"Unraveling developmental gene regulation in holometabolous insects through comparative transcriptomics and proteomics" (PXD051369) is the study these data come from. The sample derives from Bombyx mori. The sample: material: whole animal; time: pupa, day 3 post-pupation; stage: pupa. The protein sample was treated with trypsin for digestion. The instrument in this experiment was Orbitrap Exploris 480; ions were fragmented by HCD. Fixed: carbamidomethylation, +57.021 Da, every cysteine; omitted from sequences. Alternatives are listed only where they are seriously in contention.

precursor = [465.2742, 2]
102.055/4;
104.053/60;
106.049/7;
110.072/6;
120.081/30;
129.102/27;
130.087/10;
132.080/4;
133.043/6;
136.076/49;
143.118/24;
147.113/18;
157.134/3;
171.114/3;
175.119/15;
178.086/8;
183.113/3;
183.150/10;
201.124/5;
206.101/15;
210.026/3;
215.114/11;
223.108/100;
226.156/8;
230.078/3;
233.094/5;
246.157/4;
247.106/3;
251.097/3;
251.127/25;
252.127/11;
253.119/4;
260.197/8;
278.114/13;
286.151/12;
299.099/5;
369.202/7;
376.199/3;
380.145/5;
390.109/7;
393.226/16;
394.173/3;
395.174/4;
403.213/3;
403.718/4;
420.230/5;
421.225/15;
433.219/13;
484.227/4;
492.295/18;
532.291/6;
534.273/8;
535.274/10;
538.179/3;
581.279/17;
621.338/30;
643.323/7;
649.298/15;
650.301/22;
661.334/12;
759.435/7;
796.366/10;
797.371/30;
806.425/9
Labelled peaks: y1 +K (147.113), y2 +L (260.197), y7 (759.435), b2 +GI (171.114), y1-H2O (129.102), y1-NH3 (130.087), a2 (143.118)
Proposed sequence: GINNASILK (probable, 90%)
Mods: none; Molecular formula: C40H72N12O13; Calculated mass: 928.5342 Da; Intensity explained: 12%; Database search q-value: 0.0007; Protein match: Synaptobrevin homolog YKT6 (101736850, A0A8R2AP62); Organism: Bombyx mori; Measured neutral mass: 928.534 Da; Stretches of unproven order: G1-I2, N3-I7